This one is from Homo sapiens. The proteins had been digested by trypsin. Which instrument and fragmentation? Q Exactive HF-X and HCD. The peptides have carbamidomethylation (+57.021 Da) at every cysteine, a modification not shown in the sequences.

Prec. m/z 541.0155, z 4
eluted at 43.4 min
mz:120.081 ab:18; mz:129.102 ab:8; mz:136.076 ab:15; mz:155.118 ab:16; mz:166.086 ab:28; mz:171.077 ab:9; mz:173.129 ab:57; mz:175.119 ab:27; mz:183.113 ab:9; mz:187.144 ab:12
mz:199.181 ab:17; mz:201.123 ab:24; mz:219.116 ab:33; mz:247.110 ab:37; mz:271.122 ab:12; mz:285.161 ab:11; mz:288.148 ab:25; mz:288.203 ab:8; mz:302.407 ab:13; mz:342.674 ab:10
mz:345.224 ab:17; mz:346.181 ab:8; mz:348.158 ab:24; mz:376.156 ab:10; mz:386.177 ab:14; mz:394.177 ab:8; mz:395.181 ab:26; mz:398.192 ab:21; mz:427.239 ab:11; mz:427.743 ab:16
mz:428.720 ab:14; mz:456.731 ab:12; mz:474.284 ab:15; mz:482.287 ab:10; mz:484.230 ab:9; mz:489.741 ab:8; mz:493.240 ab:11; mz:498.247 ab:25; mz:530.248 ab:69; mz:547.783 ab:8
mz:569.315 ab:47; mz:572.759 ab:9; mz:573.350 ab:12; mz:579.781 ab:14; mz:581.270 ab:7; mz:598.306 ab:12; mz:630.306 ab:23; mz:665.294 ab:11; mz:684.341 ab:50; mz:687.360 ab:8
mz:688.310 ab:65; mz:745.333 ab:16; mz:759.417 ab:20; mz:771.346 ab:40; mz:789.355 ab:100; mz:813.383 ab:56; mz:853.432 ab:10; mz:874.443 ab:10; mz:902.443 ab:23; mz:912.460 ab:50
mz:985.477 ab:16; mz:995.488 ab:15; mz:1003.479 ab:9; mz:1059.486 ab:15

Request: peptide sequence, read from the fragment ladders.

Precursor m/z 541.0155 at 4+ works out to 2160.033 Da neutral mass.

Reading from the C-terminal end, the y series starts at water plus a proton (19.018):
y1 175.119: +156.101 = R
y2 288.203: +113.084 = L/I
y3 345.224: +57.021 = G
y4 482.287: +137.063 = H
y5 569.315: +87.028 = S
y6 684.341: +115.026 = possibly D
y7 813.383: +129.042 = E
y8 912.460: +99.077 = V
y9 1059.486: +147.026 = M(+15.99)
Gap from the last y ion to MH+: 1101.55 = a stretch that the mass alone does not identify

b series from the N-terminal end, starting value H+ (1.007):
b2 288.148: +287.141 = maybe M + R, or T + W; order not shown
b(n) 688.310: +400.162 = a stretch that the mass alone does not identify
b(n) 789.355: +101.045 = T
b(n) 902.443: +113.088 = L/I
b(n) 1003.479: +101.036 = T

The complement of y 1059.486 lies 99.08 from b 1003.479: V

Reading, N- to C-terminus: <gap 287.141><gap 400.162>TLTVM(+15.99)VE<gap 115.026>SHGLR (unresolved stretches are given as masses). L is written for L/I.

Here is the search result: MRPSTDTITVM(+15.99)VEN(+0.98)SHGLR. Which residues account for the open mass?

287.141: MR, 287.142 by calculation
400.162: PSTD, 400.159 by calculation
115.026: N(+0.98), 115.027 by calculation
Its calculated mass is 2160.030 Da, and the precursor gives 2160.033.

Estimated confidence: high
Annotation: 173.13 (int. TV-CO) | 175.12 (y1) | 183.11 (int. TV-H2O) | 201.12 (int. TV) | 219.12 (int. VM(+15.99)-CO) | 247.11 (int. VM(+15.99)) | 271.12 (b2-NH3) | 285.16 (y5 2+) | 288.15 (b2) | 288.20 (y2) | 342.67 (y6 2+) | 345.22 (y3) | 346.18 (int. VM(+15.99)V) | 348.16 (int. TVM(+15.99)) | 376.16 (int. M(+15.99)VE) | 386.18 (b7-H2O 2+) | 395.18 (b7 2+) | 398.19 (y7-H2O 2+) | 456.73 (y8 2+) | 482.29 (y4) | 493.24 (b9-H2O 2+) | 498.25 (y9-CH4SO 2+) | 530.25 (y9 2+) | 547.78 (y10-CH4SO 2+) | 569.32 (y5) | 579.78 (y10 2+) | 598.31 (y11-CH4SO 2+) | 630.31 (y11 2+) | 684.34 (y6) | 688.31 (b6) | 771.35 (b7-H2O) | 789.36 (b7) | 813.38 (y7) | 874.44 (a8) | 902.44 (b8) | 912.46 (y8) | 985.48 (b9-H2O) | 995.49 (y9-CH4SO) | 1003.48 (b9) | 1059.49 (y9)